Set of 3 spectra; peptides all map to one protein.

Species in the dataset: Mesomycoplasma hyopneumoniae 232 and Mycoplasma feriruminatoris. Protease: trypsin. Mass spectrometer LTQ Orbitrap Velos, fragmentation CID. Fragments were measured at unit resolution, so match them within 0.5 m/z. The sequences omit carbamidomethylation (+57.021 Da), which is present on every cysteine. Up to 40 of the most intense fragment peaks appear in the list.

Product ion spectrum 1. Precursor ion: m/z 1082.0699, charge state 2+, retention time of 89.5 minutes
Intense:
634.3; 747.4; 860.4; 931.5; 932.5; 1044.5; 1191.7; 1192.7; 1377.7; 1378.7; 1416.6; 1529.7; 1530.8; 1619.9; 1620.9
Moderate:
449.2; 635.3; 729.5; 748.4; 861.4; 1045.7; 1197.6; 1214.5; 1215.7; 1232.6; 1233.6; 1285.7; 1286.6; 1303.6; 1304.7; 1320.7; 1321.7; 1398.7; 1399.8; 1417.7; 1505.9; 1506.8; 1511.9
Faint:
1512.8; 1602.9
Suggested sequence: VTTEINQGEFIAIIGQTGSGK [0.99]
Labelled peaks: 931.5 y10, 747.4 y8, 634.3 y7, 1377.7 y14, 1191.7 y12, 860.4 y9, 1044.5 y11, 932.5 y10 M+1, 1620.9 y16 M+1, 1378.7 y14 M+1, 1416.6 b13, 1619.9 y16, 1530.8 b14 M+1, 1192.7 y12 M+1, 1529.7 b14, 1303.6 b12, 1232.6 b11, 1045.7 y11 M+1, 861.4 y9 M+1, 1417.7 b13 M+1, 748.4 y8 M+1, 635.3 y7 M+1, 1233.6 b11 M+1, 1506.8 y15 M+1, 449.2 y5, 1320.7 y13, 1505.9 y15, 1321.7 y13 M+1, 1286.6 b12-NH3, 1304.7 b12 M+1, 1398.7 b13-H2O, 1511.9 b14-H2O, 1214.5 b11-H2O, 1285.7 b12-H2O

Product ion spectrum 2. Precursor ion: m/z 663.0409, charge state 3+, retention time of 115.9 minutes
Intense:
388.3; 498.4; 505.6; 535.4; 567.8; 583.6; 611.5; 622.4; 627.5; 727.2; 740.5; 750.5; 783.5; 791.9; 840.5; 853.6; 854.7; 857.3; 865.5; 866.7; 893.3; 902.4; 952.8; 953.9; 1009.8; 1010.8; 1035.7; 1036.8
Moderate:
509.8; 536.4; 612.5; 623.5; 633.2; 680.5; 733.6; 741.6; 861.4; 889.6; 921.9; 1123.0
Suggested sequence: IAAEIIELVGLDQSFLQK [0.99]
Labelled peaks: 535.4 y4, 853.6 b8, 622.4 y5, 727.2 b14(2+), 865.5 y7, 740.5 b7, 1035.7 y9, 854.7 b8 M+1, 567.8 y10(2+), 1036.8 y9 M+1, 750.5 y6, 611.5 b6, 505.6 b10(2+), 857.3 b16(2+), 388.3 y3, 902.4 y16(2+), 498.4 b5, 536.4 y4 M+1, 623.5 y5 M+1, 509.8 y9-NH3(2+) or y9-H2O(2+), 741.6 b7 M+1, 733.6 y6-NH3

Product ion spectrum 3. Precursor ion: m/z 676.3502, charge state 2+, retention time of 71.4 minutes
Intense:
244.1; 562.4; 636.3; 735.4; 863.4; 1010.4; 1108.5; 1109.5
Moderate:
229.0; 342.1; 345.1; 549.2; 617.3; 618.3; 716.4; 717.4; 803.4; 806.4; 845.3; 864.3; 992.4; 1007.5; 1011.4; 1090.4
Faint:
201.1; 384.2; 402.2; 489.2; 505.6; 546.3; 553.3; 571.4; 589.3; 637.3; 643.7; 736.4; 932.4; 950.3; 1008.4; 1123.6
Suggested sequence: DIIFGAVSM[+15.9949]GTPK [0.99]
Labelled peaks: 1108.5 b11, 863.4 y9, 636.3 y6, 1010.4 y10, 562.4 y11(2+), 735.4 y7, 244.1 y2, 1109.5 b11 M+1, 617.3 b6, 716.4 b7, 342.1 b3, 1007.5 b10, 549.2 y5, 1011.4 y10 M+1, 806.4 y8, 864.3 y9 M+1, 229.0 b2, 845.3 y9-H2O, 803.4 b8, 717.4 b7 M+1, 345.1 y3, 992.4 y10-H2O, 1090.4 b11-H2O, 489.2 b4, 201.1 a2, 553.3 y11-H2O(2+), 505.6 y10(2+), 1123.6 y11, 950.3 b9, 402.2 y4, 546.3 b5, 736.4 y7 M+1, 637.3 y6 M+1, 589.3 a6, 1008.4 b10 M+1, 384.2 y4-H2O, 932.4 b9-H2O

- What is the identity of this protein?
  Energy-coupling factor transporter ATP-binding protein EcfA2 (ecfA2, Q601T6, Mesomycoplasma hyopneumoniae).

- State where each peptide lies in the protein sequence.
  VTTEINQGEFIAIIGQTGSGK (26-46), DIIFGAVSMGTPK (119-131), IAAEIIELVGLDQSFLQK (137-154).

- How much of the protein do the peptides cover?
  52 of the 300 residues, or 17%.